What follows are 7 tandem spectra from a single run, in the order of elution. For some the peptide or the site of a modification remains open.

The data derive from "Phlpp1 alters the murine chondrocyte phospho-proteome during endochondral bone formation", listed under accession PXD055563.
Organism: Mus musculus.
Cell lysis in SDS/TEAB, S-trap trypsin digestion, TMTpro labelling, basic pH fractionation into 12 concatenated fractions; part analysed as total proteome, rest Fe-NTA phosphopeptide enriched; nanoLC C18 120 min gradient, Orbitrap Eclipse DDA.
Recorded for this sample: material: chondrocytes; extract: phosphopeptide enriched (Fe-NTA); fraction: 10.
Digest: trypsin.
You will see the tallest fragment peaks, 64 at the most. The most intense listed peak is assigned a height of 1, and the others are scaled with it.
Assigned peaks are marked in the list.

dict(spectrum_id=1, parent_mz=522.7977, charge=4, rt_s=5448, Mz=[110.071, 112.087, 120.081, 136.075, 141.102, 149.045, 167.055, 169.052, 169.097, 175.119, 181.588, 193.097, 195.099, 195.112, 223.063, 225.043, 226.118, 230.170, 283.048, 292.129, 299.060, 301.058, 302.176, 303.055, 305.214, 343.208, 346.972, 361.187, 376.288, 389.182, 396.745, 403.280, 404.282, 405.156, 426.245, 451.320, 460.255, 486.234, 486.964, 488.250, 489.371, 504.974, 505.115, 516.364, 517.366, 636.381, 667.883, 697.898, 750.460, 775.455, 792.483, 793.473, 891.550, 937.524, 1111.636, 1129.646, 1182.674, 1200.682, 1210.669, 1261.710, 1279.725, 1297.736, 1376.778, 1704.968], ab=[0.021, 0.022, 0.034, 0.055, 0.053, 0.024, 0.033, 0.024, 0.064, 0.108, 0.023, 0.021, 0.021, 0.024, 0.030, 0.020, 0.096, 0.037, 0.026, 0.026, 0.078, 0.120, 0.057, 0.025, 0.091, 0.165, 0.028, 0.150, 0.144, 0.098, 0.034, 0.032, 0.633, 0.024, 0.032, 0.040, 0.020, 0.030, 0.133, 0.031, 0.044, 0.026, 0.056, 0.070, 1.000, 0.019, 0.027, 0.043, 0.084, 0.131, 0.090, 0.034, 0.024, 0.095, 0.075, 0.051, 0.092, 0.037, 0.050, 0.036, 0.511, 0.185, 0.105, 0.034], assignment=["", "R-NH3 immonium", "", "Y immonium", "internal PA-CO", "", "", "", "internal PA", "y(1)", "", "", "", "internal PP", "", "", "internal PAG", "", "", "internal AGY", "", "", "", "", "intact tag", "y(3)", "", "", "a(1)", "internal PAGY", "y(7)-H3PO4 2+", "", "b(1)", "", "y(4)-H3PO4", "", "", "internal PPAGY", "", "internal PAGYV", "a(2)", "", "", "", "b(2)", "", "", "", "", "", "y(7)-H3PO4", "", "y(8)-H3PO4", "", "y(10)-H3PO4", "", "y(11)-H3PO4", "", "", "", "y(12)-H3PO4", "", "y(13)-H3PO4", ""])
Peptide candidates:
1. [TMTpro]-VLPPPAGYVPIRT[Phospho]PAR: 0.99

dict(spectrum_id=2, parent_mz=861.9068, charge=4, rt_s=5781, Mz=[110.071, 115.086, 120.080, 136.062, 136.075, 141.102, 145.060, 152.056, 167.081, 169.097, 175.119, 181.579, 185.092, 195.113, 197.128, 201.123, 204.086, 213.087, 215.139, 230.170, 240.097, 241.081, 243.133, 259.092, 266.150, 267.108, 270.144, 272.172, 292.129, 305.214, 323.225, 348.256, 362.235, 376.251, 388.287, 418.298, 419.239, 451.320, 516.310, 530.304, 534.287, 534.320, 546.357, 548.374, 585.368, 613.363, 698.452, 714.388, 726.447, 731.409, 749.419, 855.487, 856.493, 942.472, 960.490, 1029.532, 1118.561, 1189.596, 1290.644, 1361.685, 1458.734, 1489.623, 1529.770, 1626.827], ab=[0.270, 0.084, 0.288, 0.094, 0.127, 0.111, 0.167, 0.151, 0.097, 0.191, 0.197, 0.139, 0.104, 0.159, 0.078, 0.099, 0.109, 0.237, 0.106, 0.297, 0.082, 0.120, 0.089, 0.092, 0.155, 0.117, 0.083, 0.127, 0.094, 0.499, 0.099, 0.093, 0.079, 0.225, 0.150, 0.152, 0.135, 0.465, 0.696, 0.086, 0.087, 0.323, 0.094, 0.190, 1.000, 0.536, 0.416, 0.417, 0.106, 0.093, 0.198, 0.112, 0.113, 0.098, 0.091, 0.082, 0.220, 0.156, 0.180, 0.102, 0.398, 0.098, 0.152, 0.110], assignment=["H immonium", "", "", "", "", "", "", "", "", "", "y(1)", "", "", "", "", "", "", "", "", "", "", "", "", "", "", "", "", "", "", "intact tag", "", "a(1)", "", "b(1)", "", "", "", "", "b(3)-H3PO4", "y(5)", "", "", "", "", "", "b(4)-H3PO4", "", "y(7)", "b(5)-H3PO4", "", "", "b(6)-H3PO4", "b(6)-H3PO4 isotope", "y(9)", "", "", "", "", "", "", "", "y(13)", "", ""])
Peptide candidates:
1. [TMTpro]-AAS[Phospho]PLELQGLPDLHEEC[Carbamidomethyl]EENNPSAGNLR: 0.90

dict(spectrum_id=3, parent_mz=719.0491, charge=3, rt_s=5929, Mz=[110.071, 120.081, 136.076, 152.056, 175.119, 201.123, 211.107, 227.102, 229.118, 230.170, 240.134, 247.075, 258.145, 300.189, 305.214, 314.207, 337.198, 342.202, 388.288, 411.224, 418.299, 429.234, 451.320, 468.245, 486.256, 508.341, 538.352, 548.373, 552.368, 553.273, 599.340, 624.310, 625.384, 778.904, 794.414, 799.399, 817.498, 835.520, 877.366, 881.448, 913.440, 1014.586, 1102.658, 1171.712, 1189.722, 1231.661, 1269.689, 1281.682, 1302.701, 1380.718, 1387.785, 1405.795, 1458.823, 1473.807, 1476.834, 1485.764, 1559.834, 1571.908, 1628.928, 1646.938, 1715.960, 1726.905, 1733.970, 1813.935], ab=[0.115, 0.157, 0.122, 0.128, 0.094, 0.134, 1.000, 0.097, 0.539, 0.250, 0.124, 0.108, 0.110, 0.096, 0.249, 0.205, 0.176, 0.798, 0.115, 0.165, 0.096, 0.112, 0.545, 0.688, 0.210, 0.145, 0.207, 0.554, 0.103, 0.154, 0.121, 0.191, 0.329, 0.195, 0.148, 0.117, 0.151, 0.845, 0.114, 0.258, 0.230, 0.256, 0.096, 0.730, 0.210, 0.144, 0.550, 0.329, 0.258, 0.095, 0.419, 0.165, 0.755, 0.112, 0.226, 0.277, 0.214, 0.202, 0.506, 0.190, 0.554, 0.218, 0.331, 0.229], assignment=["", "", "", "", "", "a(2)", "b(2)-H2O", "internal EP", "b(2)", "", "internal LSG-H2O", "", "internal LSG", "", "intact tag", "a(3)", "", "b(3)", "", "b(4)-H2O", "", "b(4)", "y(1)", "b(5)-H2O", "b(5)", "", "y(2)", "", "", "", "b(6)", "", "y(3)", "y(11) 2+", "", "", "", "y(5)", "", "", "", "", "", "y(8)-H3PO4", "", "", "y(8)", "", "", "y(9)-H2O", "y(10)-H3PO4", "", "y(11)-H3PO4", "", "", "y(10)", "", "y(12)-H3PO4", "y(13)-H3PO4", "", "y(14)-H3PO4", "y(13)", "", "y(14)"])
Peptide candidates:
1. [Acetyl]-SVLSGLASEPRT[Phospho]PLSSK[TMTpro]: 0.95

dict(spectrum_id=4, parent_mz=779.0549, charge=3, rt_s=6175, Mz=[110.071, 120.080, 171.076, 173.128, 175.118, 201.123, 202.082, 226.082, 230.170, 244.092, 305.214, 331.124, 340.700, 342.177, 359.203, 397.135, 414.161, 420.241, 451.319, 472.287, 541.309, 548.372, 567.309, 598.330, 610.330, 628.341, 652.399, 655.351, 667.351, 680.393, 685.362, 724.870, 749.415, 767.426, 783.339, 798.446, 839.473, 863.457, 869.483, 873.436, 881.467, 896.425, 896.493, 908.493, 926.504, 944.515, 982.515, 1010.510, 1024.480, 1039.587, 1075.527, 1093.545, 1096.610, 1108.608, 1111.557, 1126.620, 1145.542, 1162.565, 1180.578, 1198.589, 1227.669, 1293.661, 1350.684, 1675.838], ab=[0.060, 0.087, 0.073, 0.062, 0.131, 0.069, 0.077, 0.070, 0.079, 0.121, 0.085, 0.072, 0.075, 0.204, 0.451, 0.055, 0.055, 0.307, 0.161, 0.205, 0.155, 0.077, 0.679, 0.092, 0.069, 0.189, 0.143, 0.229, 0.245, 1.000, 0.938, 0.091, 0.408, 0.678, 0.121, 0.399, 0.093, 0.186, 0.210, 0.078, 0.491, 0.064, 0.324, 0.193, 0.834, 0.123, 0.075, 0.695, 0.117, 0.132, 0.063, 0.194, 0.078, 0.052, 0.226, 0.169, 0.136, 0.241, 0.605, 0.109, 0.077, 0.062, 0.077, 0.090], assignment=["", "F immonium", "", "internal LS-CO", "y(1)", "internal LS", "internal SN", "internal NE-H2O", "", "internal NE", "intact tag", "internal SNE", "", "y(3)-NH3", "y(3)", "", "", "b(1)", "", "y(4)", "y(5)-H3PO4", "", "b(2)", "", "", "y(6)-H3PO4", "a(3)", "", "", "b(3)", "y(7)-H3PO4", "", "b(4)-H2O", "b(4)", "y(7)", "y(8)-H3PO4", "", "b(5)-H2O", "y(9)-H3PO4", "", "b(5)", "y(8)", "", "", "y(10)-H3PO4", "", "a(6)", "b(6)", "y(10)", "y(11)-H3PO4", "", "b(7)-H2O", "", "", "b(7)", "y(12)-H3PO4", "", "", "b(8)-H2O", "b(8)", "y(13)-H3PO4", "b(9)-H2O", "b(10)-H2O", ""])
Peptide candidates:
1. [TMTpro]-DFLSNETSLGAIGSS[Phospho]LPSR: 0.95

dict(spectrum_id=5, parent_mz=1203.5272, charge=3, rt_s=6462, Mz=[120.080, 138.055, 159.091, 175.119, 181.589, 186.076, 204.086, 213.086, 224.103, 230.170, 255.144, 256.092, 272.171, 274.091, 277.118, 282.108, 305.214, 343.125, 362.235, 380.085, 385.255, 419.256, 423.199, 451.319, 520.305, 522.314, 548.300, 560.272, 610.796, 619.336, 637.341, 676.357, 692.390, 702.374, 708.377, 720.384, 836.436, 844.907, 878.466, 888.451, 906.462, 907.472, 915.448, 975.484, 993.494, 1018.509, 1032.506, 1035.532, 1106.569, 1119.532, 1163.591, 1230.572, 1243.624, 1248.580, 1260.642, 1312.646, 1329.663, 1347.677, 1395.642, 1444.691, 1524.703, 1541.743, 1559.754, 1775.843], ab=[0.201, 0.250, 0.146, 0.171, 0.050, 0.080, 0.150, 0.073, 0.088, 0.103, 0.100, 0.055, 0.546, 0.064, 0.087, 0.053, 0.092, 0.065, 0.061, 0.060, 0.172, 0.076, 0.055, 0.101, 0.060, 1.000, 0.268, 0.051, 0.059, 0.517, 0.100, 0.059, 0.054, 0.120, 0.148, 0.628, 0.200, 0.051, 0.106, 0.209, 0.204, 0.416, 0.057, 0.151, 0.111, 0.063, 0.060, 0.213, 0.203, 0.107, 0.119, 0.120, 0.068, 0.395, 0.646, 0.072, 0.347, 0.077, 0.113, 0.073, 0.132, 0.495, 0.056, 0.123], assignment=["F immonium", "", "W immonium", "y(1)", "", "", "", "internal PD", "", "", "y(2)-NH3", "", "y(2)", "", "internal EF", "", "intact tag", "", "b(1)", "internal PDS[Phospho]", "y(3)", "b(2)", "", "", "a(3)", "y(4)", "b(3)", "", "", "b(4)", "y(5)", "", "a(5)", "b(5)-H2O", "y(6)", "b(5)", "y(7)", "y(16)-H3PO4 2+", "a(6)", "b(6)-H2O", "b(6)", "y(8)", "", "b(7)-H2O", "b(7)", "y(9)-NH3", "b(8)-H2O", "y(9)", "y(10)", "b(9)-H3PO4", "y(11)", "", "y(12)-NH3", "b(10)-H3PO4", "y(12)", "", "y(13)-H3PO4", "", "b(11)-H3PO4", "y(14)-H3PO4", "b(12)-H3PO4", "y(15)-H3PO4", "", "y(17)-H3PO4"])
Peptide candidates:
1. [TMTpro]-GGEATWSGS[Phospho]EFEISFPDS[Phospho]PGAQAQADHLPR: 0.95

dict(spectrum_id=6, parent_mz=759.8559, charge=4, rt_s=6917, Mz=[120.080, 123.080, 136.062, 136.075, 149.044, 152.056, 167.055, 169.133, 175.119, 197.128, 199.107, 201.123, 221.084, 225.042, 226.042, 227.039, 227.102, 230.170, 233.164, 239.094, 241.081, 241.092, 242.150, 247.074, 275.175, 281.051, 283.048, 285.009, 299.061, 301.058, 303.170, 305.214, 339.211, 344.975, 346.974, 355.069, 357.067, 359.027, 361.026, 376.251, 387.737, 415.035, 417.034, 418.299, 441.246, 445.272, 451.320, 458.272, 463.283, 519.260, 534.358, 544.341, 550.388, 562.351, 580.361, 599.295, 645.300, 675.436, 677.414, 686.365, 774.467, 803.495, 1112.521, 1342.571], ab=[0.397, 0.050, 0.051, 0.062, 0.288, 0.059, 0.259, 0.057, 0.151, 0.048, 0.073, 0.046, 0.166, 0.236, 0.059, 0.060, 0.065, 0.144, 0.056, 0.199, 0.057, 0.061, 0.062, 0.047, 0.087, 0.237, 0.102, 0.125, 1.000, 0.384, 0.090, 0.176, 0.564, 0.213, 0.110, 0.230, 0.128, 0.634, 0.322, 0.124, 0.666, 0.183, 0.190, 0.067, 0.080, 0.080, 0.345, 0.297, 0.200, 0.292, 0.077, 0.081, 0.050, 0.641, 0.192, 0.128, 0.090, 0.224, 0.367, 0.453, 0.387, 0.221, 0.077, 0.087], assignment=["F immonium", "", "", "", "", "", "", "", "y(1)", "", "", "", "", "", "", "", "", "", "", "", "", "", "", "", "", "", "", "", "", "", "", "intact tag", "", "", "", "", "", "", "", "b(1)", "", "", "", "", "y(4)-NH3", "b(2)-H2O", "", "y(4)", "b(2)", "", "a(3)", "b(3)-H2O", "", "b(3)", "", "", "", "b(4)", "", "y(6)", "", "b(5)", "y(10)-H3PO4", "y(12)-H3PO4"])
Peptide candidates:
1. [TMTpro]-ASVLQMDSSIFLDDDS[Phospho]NQPMPVSR: 0.55
2. [TMTpro]-ASVLQMDS[Phospho]SIFLDDDSNQPMPVSR: 0.20
3. [TMTpro]-ASVLQMDSS[Phospho]IFLDDDSNQPMPVSR: 0.10
The fragments leave the site open.

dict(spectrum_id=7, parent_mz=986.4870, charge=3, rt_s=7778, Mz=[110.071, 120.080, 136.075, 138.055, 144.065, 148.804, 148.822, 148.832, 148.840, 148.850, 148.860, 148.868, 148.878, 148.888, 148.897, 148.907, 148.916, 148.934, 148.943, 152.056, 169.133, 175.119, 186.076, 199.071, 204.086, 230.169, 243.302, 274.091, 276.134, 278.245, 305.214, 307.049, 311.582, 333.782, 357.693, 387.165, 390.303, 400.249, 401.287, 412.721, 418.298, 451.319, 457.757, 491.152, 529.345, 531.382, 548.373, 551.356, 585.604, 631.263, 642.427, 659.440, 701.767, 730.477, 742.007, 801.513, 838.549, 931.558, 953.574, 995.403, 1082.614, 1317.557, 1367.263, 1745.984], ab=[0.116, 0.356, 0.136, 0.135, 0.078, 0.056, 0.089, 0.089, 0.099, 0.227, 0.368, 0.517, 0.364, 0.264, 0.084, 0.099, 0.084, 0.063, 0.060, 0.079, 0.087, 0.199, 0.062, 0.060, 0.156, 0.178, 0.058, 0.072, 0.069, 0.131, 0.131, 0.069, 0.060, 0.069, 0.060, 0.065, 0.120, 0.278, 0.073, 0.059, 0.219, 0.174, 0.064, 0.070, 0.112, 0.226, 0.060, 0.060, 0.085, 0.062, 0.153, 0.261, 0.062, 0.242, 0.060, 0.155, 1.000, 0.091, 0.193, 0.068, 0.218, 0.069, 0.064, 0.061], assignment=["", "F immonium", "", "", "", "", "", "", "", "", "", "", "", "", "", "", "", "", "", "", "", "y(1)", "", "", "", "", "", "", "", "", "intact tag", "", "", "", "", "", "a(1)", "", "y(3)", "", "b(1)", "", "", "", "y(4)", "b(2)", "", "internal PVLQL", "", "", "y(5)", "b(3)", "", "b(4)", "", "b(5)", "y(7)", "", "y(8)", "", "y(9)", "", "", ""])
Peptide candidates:
1. [TMTpro]-LLQAAEDS[Phospho]DGSEFQEDPVLQLLR: 0.70
2. [TMTpro]-LLQAAEDSDGS[Phospho]EFQEDPVLQLLR: 0.25
The fragments leave the site open.